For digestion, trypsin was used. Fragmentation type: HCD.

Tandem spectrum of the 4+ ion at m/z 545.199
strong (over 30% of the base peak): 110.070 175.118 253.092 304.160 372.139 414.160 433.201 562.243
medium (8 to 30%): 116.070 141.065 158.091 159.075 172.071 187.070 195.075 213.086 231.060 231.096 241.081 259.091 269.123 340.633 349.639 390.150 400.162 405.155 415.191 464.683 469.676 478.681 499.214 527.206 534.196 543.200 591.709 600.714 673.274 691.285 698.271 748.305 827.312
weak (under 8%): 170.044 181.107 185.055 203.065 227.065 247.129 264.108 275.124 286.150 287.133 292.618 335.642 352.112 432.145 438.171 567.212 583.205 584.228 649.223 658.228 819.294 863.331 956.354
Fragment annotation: y1 +R (175.118), y2 +E (304.160), y3 +E (433.201), y4 +E (562.243), y5 +E (691.285), y6 +G (748.305), y7 +D (863.331), b2 +HD (253.092), b3 +H (390.150), b4 +H (527.206), b4(2+) (264.108), b5 +G (584.228), b5(2+) (292.618), b6 +N (698.271), b6(2+) (349.639), b7 +E (827.312), b7(2+) (414.160), b8 +E (956.354), b8(2+) (478.681), b9(2+) +E (543.200), b10(2+) +D (600.714), b11(2+) +D (658.228), y1-17 (158.091), y2-18 (286.150), y2-17 (287.133), y3-18 (415.191), y5-18 (673.274), b3-18 (372.139), b6-18(2+) (340.633), b7-18(2+) (405.155), b8-18(2+) (469.676), b9-18(2+) (534.196), b10-18(2+) (591.709), b11-18(2+) (649.223), a4 (499.214), int GE-28 (159.075), int GN (172.071), int GE (187.070), int DD-28 (203.065), int DD (231.060), int EE-28 (231.096), int EE-18 (241.081), int HH-28 (247.129), int EE (259.091), int HH (275.124), int HGNE (438.171), imm(H) (110.070)
Leading candidate: HDHHGNEEEDDDGEEEER
Confidence in the match: 99%
Formula: C83H116N28O42; Share of listed intensity explained: 88%; Bond coverage: 16 of 17; Precursor neutral mass: 2176.767 Da; Order taken from the database: H1-D2